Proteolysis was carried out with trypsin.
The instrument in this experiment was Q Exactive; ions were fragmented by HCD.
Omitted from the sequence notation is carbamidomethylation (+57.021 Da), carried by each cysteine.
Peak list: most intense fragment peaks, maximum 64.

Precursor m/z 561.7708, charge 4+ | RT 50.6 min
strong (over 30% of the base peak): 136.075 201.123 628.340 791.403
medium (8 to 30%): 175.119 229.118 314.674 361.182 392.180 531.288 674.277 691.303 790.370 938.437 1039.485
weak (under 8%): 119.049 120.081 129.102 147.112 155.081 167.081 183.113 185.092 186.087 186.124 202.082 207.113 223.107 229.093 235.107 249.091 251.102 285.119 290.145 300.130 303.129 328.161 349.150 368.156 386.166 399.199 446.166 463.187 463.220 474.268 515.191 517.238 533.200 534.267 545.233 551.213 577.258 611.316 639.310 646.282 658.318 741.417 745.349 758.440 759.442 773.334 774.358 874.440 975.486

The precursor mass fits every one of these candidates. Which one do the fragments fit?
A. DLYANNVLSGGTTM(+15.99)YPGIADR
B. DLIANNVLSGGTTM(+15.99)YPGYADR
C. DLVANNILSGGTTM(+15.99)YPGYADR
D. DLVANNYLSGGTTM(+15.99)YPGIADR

A; DLYANNVLSGGTTM(+15.99)YPGIADR. The b and y ion matches total 16 for A, 5 for B, 5 for C and 12 for D.

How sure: 99%
What each peak is: 175.119 (y1+), 290.145 (y2+), 361.182 (y3+), 474.268 (y4+), 531.288 (y5+), 628.340 (y6+), 314.674 (y6++), 791.403 (y7+), 938.437 (y8+), 1039.485 (y9+), 229.118 (b2+), 392.180 (b3+), 463.220 (b4+), 577.258 (b5+), 691.303 (b6+), 790.370 (b7+), 611.316 (y6-NH3+), 874.440 (y8-CH4SO+), 975.486 (y9-CH4SO+), 674.277 (b6-NH3+), 201.123 (a2+), 155.081 (internal PG), 186.087 (internal AN), 202.082 (internal SGG), 207.113 (internal YA-CO), 229.093 (internal NN), 235.107 (internal YA), 249.091 (internal TM(+15.99)), 300.130 (internal ANN), 303.129 (internal SGGT), 328.161 (internal NNV), 349.150 (internal YAN), 399.199 (internal ANNV), 136.075 (imm. Y)